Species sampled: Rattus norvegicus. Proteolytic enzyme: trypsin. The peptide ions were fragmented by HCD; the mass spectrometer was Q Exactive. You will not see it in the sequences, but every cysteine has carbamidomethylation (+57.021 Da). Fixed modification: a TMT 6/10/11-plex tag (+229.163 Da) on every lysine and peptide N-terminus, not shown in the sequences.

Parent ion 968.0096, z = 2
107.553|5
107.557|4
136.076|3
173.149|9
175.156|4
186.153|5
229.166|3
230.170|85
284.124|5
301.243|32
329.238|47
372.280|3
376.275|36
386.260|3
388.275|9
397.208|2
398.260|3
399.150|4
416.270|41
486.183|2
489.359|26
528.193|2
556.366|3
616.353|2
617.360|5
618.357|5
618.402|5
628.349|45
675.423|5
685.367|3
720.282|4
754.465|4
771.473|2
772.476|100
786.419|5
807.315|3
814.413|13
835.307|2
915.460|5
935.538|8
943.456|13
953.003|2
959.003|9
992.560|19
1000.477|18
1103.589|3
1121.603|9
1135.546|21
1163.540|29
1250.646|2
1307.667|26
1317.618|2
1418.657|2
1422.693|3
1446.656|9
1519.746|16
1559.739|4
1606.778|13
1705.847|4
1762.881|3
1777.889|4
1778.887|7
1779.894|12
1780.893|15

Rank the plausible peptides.
VSPDGEEGYPGELK (0.99)

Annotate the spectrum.
772.476 = y5; 230.170 = cleaved tag; 329.238 = b1; 628.349 = b4; 416.270 = b2; 376.275 = y1; 301.243 = a1; 1163.540 = b9; 489.359 = y2; 1307.667 = y10; 1135.546 = a9; 992.560 = y7; 1000.477 = b8; 1519.746 = y12; 1606.778 = y13; 943.456 = b7; 814.413 = b6; 1446.656 = b12; 959.003 = precursor-H2O++; 1121.603 = y8; 388.275 = a2; 935.538 = y6; 675.423 = y4; 618.402 = y3; 786.419 = a6; 284.124 = internal PGE; 915.460 = a7; 1559.739 = b13; 754.465 = y5-H2O; 399.150 = internal PDGE; 685.367 = b5; 1422.693 = y11; 136.076 = Y immonium; 398.260 = b2-H2O; 1103.589 = y8-H2O; 1317.618 = b11; 397.208 = internal PGEL; 528.193 = internal PDGEE; 1250.646 = y9; 1418.657 = a12

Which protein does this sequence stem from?
Galactose mutarotase (Galm, Q66HG4), residues 132 to 145.

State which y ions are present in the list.
y1, y2, y3, y4, y5, y6, y7, y8, y9, y10, y11, y12 and y13.

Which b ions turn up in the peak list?
b1, b2, b4, b5, b6, b7, b8, b9, b11, b12 and b13.